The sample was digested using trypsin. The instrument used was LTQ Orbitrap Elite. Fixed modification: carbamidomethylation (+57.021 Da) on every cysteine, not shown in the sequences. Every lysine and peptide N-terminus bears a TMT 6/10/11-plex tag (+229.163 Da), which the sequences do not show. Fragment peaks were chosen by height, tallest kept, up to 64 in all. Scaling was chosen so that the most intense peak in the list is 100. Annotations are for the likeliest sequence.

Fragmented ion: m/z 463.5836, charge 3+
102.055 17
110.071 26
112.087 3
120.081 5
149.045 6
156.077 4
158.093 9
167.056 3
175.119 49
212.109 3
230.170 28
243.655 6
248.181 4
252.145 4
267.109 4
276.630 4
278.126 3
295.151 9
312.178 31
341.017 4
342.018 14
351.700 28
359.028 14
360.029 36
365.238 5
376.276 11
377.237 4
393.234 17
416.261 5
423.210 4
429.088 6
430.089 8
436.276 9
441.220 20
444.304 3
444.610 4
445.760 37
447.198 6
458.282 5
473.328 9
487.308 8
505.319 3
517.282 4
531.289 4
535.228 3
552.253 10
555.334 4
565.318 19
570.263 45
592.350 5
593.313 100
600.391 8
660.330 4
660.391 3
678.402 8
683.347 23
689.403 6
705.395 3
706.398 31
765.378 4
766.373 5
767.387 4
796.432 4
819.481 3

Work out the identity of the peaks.
mz,ion
175.119,y1
312.178,y2
441.220,y3
570.263,y4
683.347,y5
796.432,y6
393.234,b1
593.313,b3
706.398,b4
819.481,b5
158.093,y1-NH3
295.151,y2-NH3
423.210,y3-H2O
212.109,y3-H2O++
552.253,y4-H2O
276.630,y4-H2O++
365.238,a1
436.276,a2
565.318,a3
678.402,a4
267.109,internal EH
102.055,immonium E
110.071,immonium H
112.087,immonium R-NH3
230.170,tag ion

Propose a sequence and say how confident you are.
YAELLEEHR
How sure: 99%